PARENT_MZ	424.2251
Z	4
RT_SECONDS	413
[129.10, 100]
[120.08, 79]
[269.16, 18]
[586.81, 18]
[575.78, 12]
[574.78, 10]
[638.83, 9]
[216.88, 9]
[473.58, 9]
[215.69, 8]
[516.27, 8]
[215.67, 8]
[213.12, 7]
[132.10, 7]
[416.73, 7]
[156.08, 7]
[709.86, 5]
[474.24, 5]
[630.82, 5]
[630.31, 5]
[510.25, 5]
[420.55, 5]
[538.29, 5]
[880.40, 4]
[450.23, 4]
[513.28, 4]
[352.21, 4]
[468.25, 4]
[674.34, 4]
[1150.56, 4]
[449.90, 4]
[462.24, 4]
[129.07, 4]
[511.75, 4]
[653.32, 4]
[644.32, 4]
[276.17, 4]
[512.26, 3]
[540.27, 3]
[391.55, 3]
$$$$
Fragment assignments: 132.10 is y1 +L, 269.16 is y2 +H, 468.25 is y4 +AQ, 510.25 is y8 2+, 574.78 is y9 2+ +E, 638.83 is y10 2+ +K, 674.34 is y11 2+ +A, 449.90 is y11 3+, 709.86 is y12 2+ +A, 473.58 is y12 3+, 516.27 is y13 3+ +K, 276.17 is b2 +FK, 630.31 is y10-NH3 2+, 120.08 is imm. F, 450.23 is y11 3+ iso1, 630.82 is y10-NH3 2+ iso1
Candidate: FKAAKEEREHAQHL
Match confidence: 99%
PTMs: none; Molecular formula: C74H116N24O22; Calculated mass: 1692.8696 Da; Precursor error: +1.0 ppm; Explained intensity: 43%; Backbone bonds with an ion: 9 of 13; Species: Hermetia illucens; Measured neutral mass: 1692.871 Da; Residues the ladder does not order: E7-H10, A11-Q12

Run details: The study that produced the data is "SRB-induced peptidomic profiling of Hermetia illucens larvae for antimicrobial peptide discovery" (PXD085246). Biological source: Hermetia illucens. The study looks for antimicrobial peptides that black soldier fly larvae make when challenged with the sulfate-reducing bacterium Desulfovibrio vulgaris. Fifth-instar larvae injected with D. vulgaris were compared with untreated control larvae by peptidomics, and upregulated peptides were screened as antimicrobial candidates. Experimental condition: material: whole larvae; time: fifth-instar larvae, 24 h after challenge; treatment: untreated control; extract: 8 M urea lysate, ultrafiltration filtrate (peptides). Was there a digestion step? No, the peptides were measured without protease treatment. The instrument was Q Exactive HF-X, and the fragmentation method was HCD.